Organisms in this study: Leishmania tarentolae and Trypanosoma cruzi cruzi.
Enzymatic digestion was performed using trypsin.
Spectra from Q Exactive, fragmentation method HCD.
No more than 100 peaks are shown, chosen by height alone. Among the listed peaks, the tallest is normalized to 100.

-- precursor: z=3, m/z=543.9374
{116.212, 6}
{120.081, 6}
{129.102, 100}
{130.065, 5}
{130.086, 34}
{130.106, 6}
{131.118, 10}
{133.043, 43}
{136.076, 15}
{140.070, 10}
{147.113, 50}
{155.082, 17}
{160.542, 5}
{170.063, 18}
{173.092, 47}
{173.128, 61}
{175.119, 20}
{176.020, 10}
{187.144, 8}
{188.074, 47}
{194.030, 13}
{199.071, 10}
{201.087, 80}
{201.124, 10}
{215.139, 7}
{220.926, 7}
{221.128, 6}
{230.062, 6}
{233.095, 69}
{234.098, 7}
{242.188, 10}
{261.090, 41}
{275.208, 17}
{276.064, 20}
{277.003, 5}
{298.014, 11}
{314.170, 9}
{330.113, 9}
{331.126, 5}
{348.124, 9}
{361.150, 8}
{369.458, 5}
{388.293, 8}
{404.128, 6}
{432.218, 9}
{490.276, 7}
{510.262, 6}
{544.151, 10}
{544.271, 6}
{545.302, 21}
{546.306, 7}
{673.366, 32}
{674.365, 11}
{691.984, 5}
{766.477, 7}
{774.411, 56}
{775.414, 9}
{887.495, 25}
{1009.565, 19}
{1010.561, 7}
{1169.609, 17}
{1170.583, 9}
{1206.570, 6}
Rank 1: MESLC(cam)DQSYKLKK (confidence 99%)
Mods: carbamidomethylation on C5
Chemical formula: C69H116N18O23S2
Calculated mass: 1628.7902 Da
Mass error: +0.1 ppm
Explained intensity: 40%
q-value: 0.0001
Observed mass: 1628.790 Da
Stretches of unproven order: M1-E2, D6-Q7, S8-K10
Peak annotations: [(129.10, "y1-H2O"), (130.09, "y1-NH3"), (130.11, "y1-H2O isotope"), (133.04, "immonium C(cam)"), (136.08, "immonium Y"), (147.11, "y1"), (233.10, "a2"), (234.10, "a2 isotope"), (261.09, "b2"), (275.21, "y2"), (330.11, "b3-H2O"), (331.13, "internal DQS"), (348.12, "b3"), (388.29, "y3"), (766.48, "y6"), (1009.57, "y8"), (1010.56, "y8 isotope"), (1169.61, "y9")]